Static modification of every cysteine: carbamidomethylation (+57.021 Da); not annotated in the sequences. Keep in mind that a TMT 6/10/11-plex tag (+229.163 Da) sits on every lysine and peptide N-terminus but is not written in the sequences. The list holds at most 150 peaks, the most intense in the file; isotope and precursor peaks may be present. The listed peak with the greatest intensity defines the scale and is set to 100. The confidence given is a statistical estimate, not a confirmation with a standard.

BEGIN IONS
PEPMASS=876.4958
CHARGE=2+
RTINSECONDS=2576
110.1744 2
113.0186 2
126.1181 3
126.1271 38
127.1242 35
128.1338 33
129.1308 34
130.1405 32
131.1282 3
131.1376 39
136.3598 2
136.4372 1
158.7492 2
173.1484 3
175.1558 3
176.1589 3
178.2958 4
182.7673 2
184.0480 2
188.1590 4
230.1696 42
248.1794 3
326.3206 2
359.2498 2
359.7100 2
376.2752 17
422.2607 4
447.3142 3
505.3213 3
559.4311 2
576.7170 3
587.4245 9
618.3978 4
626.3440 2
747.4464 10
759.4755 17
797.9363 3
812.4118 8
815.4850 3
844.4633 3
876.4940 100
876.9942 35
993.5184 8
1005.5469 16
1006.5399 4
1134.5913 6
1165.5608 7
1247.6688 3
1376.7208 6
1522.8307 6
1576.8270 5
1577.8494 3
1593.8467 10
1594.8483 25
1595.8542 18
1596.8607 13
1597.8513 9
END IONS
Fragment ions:
tag reporter: 126.1181
tag reporter: 126.1271
tag reporter: 127.1242
tag reporter: 128.1338
tag reporter: 129.1308
tag reporter: 130.1405
tag reporter: 131.1376
cleaved tag: 230.1696
y1-NH3: 359.2498
y1: 376.2752
y2: 505.3213
a1: 559.4311
b1: 587.4245
y3: 618.3978
y4: 747.4464
b3: 759.4755
y5-H2O: 844.4633
precursor²⁺: 876.4940
precursor²⁺ 13C: 876.9942
y6: 993.5184
b5: 1005.5469
b6: 1134.5913
y8: 1165.5608
b7: 1247.6688
b8: 1376.7208
Match: KGDMDELEK
Confidence: very strong, 99%
Mods: only the fixed ones | Elemental formula: C67[13C]12H133N14[15N]3O24S | Mass error: +1.5 ppm | Backbone bonds with an ion: 6 of 8 | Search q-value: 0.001 | Measured neutral mass: 1750.977 Da

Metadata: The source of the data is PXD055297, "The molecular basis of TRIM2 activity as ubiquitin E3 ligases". Organisms in this study: Homo sapiens and Mus musculus. Conditions of this sample: method: TMT isobaric labelling, high pH reversed-phase fractionation, nanoLC-MS/MS DDA; fraction: fraction 11. Digestion: trypsin. Acquired with HCD fragmentation.